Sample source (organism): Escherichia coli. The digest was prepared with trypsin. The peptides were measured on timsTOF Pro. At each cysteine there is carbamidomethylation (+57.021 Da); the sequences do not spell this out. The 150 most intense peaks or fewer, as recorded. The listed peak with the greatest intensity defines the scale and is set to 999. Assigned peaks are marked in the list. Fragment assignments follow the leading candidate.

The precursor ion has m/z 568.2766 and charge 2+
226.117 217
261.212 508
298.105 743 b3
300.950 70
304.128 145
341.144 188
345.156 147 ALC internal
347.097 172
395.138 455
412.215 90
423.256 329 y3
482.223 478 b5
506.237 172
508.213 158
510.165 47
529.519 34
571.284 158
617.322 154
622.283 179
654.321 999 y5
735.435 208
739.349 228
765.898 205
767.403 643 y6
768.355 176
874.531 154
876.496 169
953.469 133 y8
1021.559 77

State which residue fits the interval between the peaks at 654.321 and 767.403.
A difference of 113.082 is observed; it matches leucine or isoleucine (L/I), residue mass 113.084.

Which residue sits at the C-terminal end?
Lysine, i.e. K.

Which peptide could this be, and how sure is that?
[-17.0265]-QADALCAYLK [99%]

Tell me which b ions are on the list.
b3 and b5.

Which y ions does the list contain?
y3, y5, y6 and y8.

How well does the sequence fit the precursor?
The calculated m/z equals 568.2762; accordingly, the error equals +0.6 ppm.